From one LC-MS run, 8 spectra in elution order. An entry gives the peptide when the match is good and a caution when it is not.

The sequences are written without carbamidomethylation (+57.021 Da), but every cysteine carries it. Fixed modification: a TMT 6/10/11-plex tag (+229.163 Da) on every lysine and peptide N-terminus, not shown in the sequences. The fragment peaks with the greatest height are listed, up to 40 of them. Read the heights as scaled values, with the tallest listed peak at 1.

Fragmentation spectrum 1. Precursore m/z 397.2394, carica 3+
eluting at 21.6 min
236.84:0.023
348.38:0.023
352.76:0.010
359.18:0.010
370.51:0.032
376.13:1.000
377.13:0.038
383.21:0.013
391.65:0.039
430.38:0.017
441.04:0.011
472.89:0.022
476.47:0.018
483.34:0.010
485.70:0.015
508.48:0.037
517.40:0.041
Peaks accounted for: {"b6(2+)": 472.89, "b7(2+) +A": 508.48}
Proposed peptides:
* RNLM(+15.99)ALAR - 0.90
Bonds covered: 2 of 7; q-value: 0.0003; Protein: Synaptic vesicle membrane protein VAT-1 homolog (VAT1, Q99536); Location: 296-303; Taxon: Homo sapiens; Neutral mass: 1188.696 Da

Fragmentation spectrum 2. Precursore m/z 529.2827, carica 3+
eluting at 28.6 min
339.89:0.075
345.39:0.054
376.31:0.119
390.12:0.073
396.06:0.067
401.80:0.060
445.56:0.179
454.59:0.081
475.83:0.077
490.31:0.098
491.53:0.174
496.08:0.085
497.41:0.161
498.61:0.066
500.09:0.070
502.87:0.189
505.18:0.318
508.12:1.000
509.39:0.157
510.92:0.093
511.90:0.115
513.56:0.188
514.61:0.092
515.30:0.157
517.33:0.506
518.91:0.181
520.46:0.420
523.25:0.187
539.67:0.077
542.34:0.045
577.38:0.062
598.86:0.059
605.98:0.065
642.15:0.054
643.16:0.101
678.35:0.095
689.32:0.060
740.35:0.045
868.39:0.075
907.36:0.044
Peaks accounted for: {"y4": 390.12, "y5 +D": 505.18, "y6 +H": 642.15, "b2 +M(+15.99)L": 490.31, "b4 +QA": 689.32, "b9(2+)": 598.86, "y10-18(2+)": 475.83, "parent-18(3+)": 523.25}
Proposed peptides:
* M(+15.99)LQALAAHDAGSR - 0.90
Bonds covered: 5 of 12; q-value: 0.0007; Protein: Cullin-9 (CUL9, Q8IWT3); Location: 189-201; Taxon: Homo sapiens; Neutral mass: 1584.826 Da

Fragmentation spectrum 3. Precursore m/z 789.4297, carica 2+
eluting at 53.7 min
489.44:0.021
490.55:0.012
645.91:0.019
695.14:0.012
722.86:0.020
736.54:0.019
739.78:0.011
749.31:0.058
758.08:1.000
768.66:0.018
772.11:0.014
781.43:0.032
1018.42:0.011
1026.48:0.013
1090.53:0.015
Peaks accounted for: {"y4": 489.44}
Proposed peptides:
* AM(+15.99)LLQGTESLNR - 0.60
* something else - 0.40
Neutral mass: 1576.845 Da

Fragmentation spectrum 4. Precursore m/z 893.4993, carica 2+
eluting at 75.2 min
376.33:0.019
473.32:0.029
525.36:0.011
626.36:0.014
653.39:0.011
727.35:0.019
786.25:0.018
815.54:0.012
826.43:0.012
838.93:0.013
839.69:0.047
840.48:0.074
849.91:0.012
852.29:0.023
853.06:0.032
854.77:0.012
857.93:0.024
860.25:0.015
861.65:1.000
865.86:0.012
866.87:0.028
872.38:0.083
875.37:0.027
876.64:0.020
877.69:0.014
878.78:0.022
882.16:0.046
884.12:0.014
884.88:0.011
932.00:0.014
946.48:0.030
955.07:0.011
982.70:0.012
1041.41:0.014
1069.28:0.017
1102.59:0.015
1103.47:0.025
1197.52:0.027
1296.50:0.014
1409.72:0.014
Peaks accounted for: {"y5": 840.48, "y8 +QND": 1197.52, "b6": 946.48, "b2-17": 473.32}
Proposed peptides:
* M(+15.99)LVQNDITSYK - 0.90
Bonds covered: 2 of 10; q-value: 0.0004; Protein: Acyl-coenzyme A synthetase ACSM3, mitochondrial (ACSM3, Q53FZ2); Location: 332-342; Taxon: Homo sapiens; Neutral mass: 1784.984 Da

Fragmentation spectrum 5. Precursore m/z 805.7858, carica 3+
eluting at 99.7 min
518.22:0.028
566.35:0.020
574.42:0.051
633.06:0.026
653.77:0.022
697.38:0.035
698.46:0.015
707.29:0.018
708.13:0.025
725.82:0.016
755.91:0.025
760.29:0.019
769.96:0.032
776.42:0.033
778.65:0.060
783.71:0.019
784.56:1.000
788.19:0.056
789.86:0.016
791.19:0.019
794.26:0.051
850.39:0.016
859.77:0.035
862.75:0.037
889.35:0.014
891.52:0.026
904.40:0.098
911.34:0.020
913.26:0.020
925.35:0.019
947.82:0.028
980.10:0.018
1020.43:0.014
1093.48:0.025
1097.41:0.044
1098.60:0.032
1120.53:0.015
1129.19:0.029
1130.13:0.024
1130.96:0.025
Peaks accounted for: {"y3 +KEK": 862.75, "y7(2+)": 633.06, "y8(2+) +E": 697.38, "y10(2+) +TG": 776.42}
Proposed peptides:
* NILM(+15.99)FTGETEATKEK - 0.90
Bonds covered: 4 of 14; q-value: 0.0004; Protein: RNA polymerase-associated protein CTR9 homolog (CTR9, Q6PD62); Location: 887-901; Taxon: Homo sapiens; Neutral mass: 2414.336 Da

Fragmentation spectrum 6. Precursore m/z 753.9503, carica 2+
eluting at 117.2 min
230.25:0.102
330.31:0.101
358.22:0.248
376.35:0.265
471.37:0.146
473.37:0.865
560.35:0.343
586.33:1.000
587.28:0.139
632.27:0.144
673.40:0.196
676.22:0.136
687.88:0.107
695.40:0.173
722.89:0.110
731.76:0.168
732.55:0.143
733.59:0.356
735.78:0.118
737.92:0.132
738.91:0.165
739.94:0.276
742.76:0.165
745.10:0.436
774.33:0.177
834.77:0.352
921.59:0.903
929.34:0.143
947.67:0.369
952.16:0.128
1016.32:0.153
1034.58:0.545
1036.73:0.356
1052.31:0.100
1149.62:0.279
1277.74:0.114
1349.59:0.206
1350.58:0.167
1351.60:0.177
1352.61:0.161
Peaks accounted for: {"y1 +K": 376.35, "y2 +P": 473.37, "y3 +S": 560.35, "y4 +L": 673.40, "y5 +T": 774.33, "y6 +F": 921.59, "y7 +D": 1036.73, "y8 +L": 1149.62, "b1 +Q": 358.22, "b2 +L": 471.37, "b3 +D": 586.33, "b4 +F": 733.59, "b5 +T": 834.77, "b6 +L": 947.67, "b7 +S": 1034.58, "a1": 330.31, "parent-18(2+)": 745.10, "b3 isotope": 587.28}
Proposed peptides:
* QLDFTLSPK - 0.99
Bonds covered: 8 of 8; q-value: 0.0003; Protein: Maltase-glucoamylase (MGAM, O43451); Taxon: Homo sapiens; Neutral mass: 1505.886 Da

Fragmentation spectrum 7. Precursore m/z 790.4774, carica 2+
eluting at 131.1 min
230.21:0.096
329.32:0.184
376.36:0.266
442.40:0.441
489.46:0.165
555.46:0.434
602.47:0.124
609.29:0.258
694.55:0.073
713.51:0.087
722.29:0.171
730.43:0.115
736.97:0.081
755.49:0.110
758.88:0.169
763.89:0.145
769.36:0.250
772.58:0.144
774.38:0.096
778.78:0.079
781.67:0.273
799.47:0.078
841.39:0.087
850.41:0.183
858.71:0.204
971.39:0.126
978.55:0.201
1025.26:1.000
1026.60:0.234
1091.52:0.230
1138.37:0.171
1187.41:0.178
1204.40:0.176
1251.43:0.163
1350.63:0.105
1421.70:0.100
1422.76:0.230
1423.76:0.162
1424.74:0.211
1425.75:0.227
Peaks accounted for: {"y1 +K": 376.36, "y2 +L": 489.46, "y3 +L": 602.47, "y4 +Q": 730.43, "y5 +Q": 858.71, "y6 +I": 971.39, "b3 +YSE": 609.29, "b4 +I": 722.29, "b5 +Q": 850.41, "b6 +Q": 978.55, "b7 +L": 1091.52, "b8 +L": 1204.40, "y4-17": 713.51, "a4": 694.55, "parent-18(2+)": 781.67}
Proposed peptides:
* YSEIQQLLK - 0.99
Bonds covered: 6 of 8; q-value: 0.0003; Protein: Zinc finger FYVE domain-containing protein 26 (ZFYVE26, Q68DK2); Location: 2419-2427; Taxon: Homo sapiens; Neutral mass: 1578.940 Da

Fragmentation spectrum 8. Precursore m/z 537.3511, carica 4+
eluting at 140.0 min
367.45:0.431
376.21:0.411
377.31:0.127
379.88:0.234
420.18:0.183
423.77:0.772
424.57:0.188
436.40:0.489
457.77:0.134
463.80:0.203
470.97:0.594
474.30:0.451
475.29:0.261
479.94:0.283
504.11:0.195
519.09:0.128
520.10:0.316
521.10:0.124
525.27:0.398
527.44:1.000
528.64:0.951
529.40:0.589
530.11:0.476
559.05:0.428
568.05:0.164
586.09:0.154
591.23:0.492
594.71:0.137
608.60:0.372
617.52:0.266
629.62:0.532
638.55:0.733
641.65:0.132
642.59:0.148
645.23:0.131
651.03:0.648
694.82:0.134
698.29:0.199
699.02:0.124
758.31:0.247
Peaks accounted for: {"y1 +K": 376.21, "y7(2+)": 638.55, "y8(3+) +I": 463.80, "b4": 645.23, "b5 +I": 758.31, "b6(2+) +I": 436.40, "b7(2+) +S": 479.94, "b10(2+) +LQT": 651.03, "y1 isotope": 377.31}
Proposed peptides:
* TVSQIISLQTLKK - 0.99
Bonds covered: 6 of 12; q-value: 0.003; Protein: Ribosomal L1 domain-containing protein 1 (RSL1D1, O76021); Location: 125-137; Taxon: Homo sapiens; Neutral mass: 2145.375 Da

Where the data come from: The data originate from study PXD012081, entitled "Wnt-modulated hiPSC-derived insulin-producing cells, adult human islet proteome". The sample derives from Homo sapiens. The study tests whether modulating Wnt signalling (WNT3A, WNT4, WNT5A, WNT5B, WNT5A plus WNT5B, or the tankyrase inhibitor G007-LK) helps hiPSC-derived stage 7 insulin-producing cells mature toward adult human islets. Cells from three hiPSC lines at stages S6, S7 day 7, S7 day 14 and Wnt-modulated S7 cells, together with pooled adult human islets, were compared by TMT 11-plex global proteomics. Each LC-MS run is one basic-pH fraction of a multiplexed pool, so each run holds all conditions. The sample: run type: fraction series; material: hiPSC-derived pancreatic endocrine cells and adult pancreatic islets (mixed in TMT pool); extract: basic pH reversed-phase peptide fraction. For digestion, trypsin was used. Data were collected with CID fragmentation on Orbitrap Fusion. Low-resolution MS/MS; allow 0.5 m/z on fragment masses.